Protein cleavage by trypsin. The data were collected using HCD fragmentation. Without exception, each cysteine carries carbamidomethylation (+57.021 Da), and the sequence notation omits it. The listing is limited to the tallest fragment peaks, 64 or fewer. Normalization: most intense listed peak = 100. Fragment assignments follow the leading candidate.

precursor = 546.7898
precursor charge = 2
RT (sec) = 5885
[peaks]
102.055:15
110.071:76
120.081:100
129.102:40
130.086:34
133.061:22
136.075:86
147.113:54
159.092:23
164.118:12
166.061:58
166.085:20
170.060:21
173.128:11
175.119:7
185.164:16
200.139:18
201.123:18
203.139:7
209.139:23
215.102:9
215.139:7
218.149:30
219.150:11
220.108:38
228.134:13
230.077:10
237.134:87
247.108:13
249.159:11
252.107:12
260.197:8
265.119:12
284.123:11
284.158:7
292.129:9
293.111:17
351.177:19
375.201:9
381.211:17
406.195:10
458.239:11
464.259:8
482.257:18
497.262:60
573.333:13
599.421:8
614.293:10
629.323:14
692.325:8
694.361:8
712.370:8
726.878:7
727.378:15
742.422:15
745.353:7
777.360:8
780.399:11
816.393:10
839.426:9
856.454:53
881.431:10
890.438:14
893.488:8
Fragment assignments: Imm-F = 120.081, b(2) = 237.134, Imm-Y = 136.075, Imm-H = 110.071, y(8)^2 = 497.262, y(1) = 147.113, y(7) = 856.454, y(1)-H2O = 129.102, y(1)-NH3 = 130.086, y(2) = 218.149, a(2) = 209.139, b(3) = 351.177, y(4) = 482.257, y(2)-H2O = 200.139, y(2)-NH3 = 201.123, y(3) = 381.211, y(6) = 742.422, y(5) = 629.323, int NL = 228.134, int TY-H2O = 247.108, int TY = 265.119, int HN = 252.107, int NLF = 375.201, y(7)-NH3 = 839.426, b(4) = 464.259, b(6)-H2O = 694.361, b(6) = 712.370
Possible identities:
#1 VHNLFTYAK, fairly high, 90%
Mods: none
Theoretical neutral mass: 1091.5764 Da
Precursor mass error: -10.4 ppm
Matched intensity: 63%
Specificity: one end was not made by the enzyme